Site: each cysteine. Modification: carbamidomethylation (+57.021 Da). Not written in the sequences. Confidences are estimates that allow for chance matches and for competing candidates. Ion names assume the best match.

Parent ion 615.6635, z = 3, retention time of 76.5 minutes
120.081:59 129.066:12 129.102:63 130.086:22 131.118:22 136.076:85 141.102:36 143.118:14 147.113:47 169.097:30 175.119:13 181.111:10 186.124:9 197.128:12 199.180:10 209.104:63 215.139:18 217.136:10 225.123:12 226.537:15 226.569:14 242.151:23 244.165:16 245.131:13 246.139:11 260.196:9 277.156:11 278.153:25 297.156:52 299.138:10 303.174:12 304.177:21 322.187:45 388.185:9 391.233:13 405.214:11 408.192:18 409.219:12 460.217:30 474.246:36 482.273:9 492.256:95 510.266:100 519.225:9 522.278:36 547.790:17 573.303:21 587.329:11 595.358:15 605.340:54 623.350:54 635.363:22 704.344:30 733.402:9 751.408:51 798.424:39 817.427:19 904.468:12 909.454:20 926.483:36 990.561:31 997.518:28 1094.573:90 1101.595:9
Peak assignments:
147.113  y1 +K
278.153  y2 +M
391.233  y3 +L
522.278  y4 +M
635.363  y5 +I
798.424  y6 +Y
926.483  y7 +Q
997.518  y8 +A
1094.573  y9 +P
547.790  y9²⁺
209.104  b2 +HA
322.187  b3 +I
409.219  b4 +S
510.266  b5 +T
623.350  b6 +I
751.408  b7 +Q
129.102  y1-H2O
130.086  y1-NH3
909.454  y7-NH3
304.177  b3-H2O
492.256  b5-H2O
605.340  b6-H2O
303.174  b6-H2O²⁺
733.402  b7-H2O
482.273  a5
595.358  a6
141.102  internal-PA-CO
169.097  internal-PA
197.128  internal-TI-H2O
215.139  internal-TI
217.136  internal-IM-CO
242.151  internal-IQ
245.131  internal-IM
277.156  internal-YI
297.156  internal-QPA
405.214  internal-QYI
408.192  internal-YIM
460.217  internal-PAQY
573.303  internal-PAQYI
704.344  internal-PAQYIM
136.076  imm. Y
First choice: HAISTIQPAQYIMLMK
Match probability: 99%
Mods: none | Molecular formula: C83H137N21O22S2 | Monoisotopic mass: 1843.9688 Da | Precursor error: -0.1 ppm | Intensity explained: 79% | Backbone bonds with an ion: 14 of 15 | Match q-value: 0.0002 | Protein's organism: Fervidobacterium pennivorans

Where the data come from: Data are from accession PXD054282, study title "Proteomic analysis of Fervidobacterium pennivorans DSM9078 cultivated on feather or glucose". Sample: Fervidobacterium pennivorans DSM 9078. Sample conditions: strain: DSM 9078; genome: CP003260. The protease here was trypsin. Which instrument? Orbitrap Exploris 480.